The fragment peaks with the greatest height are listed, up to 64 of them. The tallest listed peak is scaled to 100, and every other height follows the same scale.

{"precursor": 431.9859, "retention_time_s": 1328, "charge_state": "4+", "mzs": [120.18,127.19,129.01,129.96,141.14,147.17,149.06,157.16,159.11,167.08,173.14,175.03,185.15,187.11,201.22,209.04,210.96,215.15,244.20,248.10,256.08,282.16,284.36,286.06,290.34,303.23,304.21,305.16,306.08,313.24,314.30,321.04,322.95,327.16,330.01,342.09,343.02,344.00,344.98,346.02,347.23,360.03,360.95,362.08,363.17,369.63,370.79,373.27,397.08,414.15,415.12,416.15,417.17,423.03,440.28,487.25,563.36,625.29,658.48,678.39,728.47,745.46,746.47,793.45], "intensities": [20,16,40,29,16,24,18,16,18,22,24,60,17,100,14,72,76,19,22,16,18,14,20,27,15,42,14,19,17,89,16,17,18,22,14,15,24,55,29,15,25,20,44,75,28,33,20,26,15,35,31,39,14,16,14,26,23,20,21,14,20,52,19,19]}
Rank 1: GKH[+57.0215]C[+57.0215]ILDVSGNAIKR
Assignment confidence: very low, 35%
Other possibilities: [+57.0215]-GKHC[+57.0215]ILDVSGNAIKR (very low, 15%); GK[+57.0215]HC[+57.0215]ILDVSGNAIKR (very low, 15%)
The doubt is over which residue is modified.
Neutral mass: 1723.914 Da
Identified fragments (best match):
* 175.03 = y1
* 303.23 = y2
* 327.16 = b5^2+
* 362.08 = b3-H2O
* 373.27 = y7^2+
* 416.15 = y3
* 417.17 = y3 13C
* 487.25 = y4
* 658.48 = y6
* 745.46 = y7
* 746.47 = y7 13C

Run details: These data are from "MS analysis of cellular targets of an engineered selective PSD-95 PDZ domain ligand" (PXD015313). Sample organism: Rattus norvegicus. Recorded for this sample: strain: Sprague-Dawley; material: brain lysate pull-down; extract: streptavidin pull-down, in-gel tryptic digest. Protein cleavage by trypsin. Instrument: Orbitrap Fusion Lumos; fragmentation: HCD. Fragment m/z values are accurate only to about 0.5.